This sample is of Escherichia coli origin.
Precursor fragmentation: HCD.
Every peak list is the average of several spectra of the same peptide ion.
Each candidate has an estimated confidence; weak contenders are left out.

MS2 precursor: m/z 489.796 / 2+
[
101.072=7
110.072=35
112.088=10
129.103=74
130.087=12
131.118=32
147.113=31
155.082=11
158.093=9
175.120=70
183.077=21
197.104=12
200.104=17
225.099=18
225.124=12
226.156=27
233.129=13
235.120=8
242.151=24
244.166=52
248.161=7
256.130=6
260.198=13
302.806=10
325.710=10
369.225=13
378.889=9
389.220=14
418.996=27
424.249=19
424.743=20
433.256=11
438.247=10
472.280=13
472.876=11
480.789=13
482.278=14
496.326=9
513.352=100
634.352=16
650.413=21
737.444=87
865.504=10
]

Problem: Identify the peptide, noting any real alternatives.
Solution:
1) LQSHPLKR 99%

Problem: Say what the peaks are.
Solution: 175.120 = y1+; 513.352 = y4+; 650.413 = y5+; 325.710 = y5++; 737.444 = y6+; 369.225 = y6++; 865.504 = y7+; 433.256 = y7++; 242.151 = b2+; 158.093 = y1-NH3+; 496.326 = y4-NH3+; 424.249 = y7-H2O++; 424.743 = y7-NH3++; 225.124 = b2-NH3+; 480.789 = prec-H2O++; 197.104 = int. SH-CO; 225.099 = int. SH; 235.120 = int. HP; 101.072 = imm Q; 110.072 = imm H; 112.088 = imm R-NH3

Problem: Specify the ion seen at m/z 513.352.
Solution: The m/z 513.352 peak is y4+, meaning the last 4 residues (PLKR), charge 1+.

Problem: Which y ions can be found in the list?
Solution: y1, y4, y5, y6 and y7.

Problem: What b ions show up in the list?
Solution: b2.

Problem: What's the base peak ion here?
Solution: That peak, m/z 513.352, is y4+: the last 4 residues (PLKR), charge 1+.